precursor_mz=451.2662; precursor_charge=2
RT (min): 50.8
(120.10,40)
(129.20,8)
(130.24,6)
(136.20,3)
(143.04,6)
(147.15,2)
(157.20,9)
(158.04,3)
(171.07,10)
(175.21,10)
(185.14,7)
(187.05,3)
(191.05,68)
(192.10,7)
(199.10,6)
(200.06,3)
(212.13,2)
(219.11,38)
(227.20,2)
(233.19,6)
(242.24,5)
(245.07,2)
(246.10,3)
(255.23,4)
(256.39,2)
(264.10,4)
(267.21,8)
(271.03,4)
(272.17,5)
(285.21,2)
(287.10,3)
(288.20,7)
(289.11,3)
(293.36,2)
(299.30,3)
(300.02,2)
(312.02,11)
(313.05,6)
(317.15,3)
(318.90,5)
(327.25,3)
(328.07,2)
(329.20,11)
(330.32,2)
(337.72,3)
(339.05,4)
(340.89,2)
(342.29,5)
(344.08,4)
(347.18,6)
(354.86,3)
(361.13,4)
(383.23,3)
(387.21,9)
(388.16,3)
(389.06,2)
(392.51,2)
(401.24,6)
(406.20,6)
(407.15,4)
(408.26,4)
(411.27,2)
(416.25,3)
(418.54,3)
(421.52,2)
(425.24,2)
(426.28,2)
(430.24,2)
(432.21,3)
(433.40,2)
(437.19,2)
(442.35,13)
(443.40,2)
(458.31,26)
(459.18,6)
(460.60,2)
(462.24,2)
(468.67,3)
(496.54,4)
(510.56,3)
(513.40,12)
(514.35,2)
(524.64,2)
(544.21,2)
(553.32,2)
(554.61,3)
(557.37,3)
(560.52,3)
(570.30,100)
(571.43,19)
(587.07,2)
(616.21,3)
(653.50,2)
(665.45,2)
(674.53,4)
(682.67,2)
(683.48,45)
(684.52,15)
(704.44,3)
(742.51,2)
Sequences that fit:
- AFIGALGPR (confidence 99%)
Formula: C42H68N12O10 | Monoisotopic mass: 900.5181 Da | Precursor mass error: -0.3 ppm | Share of listed intensity explained: 52% | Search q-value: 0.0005 | Protein match: L-threonine dehydratase (ilvA, A0A2N9AQA7) | Location: 382-390 | Taxon: Methylorubrum extorquens
Fragment ions: 175.21 [y1+ +R], 272.17 [y2+ +P], 329.20 [y3+ +G], 513.40 [y5+ +AL], 570.30 [y6+ +G], 683.48 [y7+ +I], 219.11 [b2+ +AF], 157.20 [y1-H2O+], 255.23 [y2-NH3+], 191.05 [a2+], 120.10 [Imm-F], 514.35 [y5+ isotope], 571.43 [y6+ isotope], 684.52 [y7+ isotope]

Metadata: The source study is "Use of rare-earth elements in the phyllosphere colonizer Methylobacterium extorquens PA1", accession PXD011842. The sample is from Methylorubrum extorquens PA1. Experimental condition: strain: PA1; material: bacterial cells. The proteins were cleaved with trypsin. Instrument and fragmentation method: Orbitrap Fusion, HCD. Fragment m/z values are accurate only to about 0.5.